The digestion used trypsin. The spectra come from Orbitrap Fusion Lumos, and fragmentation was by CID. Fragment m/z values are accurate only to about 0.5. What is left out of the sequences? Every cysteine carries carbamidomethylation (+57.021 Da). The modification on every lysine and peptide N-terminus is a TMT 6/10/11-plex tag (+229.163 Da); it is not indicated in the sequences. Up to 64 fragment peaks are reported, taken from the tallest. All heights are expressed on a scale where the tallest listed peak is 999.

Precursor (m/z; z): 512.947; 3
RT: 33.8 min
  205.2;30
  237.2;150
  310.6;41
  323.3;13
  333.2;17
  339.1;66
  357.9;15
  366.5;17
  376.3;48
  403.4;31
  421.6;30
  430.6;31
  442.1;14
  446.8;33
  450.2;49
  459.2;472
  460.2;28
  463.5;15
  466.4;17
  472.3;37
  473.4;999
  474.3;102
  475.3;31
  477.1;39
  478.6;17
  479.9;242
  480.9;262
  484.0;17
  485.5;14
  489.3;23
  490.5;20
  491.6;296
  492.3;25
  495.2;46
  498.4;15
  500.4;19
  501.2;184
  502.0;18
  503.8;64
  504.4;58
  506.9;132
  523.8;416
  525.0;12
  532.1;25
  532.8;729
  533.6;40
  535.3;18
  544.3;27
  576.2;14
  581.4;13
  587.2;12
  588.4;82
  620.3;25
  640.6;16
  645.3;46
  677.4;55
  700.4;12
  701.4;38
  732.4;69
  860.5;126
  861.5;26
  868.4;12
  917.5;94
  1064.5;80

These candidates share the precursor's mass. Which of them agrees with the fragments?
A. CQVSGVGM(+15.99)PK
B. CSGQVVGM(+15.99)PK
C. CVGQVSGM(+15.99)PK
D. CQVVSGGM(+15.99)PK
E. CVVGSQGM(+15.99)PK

E

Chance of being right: 99%
Fragment matches: {"237.2": "y2++", "376.3": "y1", "403.4": "y5++", "446.8": "y6++", "459.2": "b7++", "473.4": "y2", "474.3": "y2 13C", "489.3": "b2", "523.8": "b8-H2O++", "532.8": "b8++", "588.4": "b3", "620.3": "y3", "645.3": "b4", "677.4": "y4", "732.4": "b5", "860.5": "b6", "861.5": "b6 13C", "917.5": "b7", "1064.5": "b8"}